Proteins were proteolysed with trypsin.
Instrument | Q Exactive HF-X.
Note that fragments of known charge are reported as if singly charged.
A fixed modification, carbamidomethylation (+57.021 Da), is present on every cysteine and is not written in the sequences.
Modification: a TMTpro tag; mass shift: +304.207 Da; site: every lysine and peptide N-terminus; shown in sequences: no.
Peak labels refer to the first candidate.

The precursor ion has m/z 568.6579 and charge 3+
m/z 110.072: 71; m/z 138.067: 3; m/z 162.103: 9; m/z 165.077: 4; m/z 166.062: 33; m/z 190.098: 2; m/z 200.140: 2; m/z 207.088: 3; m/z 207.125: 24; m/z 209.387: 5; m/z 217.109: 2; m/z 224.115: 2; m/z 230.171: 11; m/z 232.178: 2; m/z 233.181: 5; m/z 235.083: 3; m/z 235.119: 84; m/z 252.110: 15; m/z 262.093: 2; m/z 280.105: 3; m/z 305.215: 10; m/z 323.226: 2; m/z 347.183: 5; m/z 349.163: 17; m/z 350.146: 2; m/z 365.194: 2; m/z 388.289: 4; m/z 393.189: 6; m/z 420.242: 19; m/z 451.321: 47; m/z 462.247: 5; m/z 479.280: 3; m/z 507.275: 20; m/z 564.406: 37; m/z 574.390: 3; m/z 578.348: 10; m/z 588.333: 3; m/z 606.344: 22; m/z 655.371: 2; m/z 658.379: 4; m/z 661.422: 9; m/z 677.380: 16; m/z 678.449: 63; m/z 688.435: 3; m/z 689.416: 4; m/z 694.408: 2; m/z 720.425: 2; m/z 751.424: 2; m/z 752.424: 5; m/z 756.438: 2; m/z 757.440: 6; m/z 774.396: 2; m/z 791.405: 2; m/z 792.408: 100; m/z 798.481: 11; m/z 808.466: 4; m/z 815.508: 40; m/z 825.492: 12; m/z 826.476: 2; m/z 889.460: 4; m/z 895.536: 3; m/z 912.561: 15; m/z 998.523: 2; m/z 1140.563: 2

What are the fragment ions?
* 110.072 = imm H
* 207.125 = int. PH-CO
* 224.115 = int. HN-CO
* 235.119 = int. PH
* 252.110 = int. HN
* 305.215 = tag ion
* 349.163 = int. PHN
* 350.146 = int. DPH
* 365.194 = int. HNL
* 420.242 = b1
* 451.321 = y1
* 462.247 = int. PHNL
* 479.280 = a2
* 507.275 = b2
* 564.406 = y2
* 578.348 = a3
* 588.333 = b3-H2O
* 606.344 = b3
* 661.422 = y3-NH3
* 677.380 = b4
* 678.449 = y3
* 774.396 = b5-H2O
* 792.408 = b5
* 798.481 = y4-NH3
* 815.508 = y4
* 889.460 = b6
* 895.536 = y5-NH3
* 912.561 = y5
* 1140.563 = b8

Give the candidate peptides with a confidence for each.
DSVADPHNLK (prob. 99%)

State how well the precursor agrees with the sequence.
Theoretical m/z = 568.6573, thus error = +1.1 ppm.